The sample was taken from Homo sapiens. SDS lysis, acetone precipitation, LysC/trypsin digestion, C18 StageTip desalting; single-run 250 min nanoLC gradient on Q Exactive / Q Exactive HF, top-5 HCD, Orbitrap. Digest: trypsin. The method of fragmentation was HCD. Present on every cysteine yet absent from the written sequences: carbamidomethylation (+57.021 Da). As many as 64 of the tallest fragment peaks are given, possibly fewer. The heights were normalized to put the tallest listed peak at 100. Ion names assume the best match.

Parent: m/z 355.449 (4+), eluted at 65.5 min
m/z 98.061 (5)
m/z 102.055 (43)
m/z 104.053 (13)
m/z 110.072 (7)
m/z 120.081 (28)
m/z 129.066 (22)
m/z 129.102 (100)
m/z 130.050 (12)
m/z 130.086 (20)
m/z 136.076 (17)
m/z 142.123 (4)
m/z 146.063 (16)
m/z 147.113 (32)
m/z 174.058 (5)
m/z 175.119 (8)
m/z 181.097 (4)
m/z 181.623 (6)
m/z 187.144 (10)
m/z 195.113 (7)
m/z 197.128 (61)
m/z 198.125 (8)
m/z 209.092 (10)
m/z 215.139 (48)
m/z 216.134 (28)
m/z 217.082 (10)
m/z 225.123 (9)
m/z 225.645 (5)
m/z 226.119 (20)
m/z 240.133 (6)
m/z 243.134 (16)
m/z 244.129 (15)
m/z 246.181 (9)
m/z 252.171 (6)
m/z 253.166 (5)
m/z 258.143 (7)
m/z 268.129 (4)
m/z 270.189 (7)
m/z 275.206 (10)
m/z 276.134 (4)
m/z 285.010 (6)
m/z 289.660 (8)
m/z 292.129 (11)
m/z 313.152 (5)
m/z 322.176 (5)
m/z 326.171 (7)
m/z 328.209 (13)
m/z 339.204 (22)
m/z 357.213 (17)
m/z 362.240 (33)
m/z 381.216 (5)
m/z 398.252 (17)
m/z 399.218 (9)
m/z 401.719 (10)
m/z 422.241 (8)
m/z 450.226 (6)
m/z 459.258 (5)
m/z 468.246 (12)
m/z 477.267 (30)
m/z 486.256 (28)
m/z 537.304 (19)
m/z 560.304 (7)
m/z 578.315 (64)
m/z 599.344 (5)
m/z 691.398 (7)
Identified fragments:
y1	147.113
y2	275.206
y3	362.240
y3^2	181.623
y4	477.267
y5	578.315
y5^2	289.660
y6	691.398
b2	244.129
b3	357.213
b4	486.256
b5	599.344
y1-H2O	129.102
y1-NH3	130.086
y4-H2O	459.258
y5-H2O	560.304
y7-H2O^2	401.719
b2-H2O	226.119
b3-H2O	339.204
b4-H2O	468.246
a2	216.134
Imm-E	102.055
Sequence: DKLELEITDSKK
Probability: 0.99
Monoisotopic mass: 1417.7664 Da; Matched intensity: 52%; Source protein: General vesicular transport factor p115 (USO1, O60763); Taxon: Homo sapiens; Stretches of unproven order: D1-K2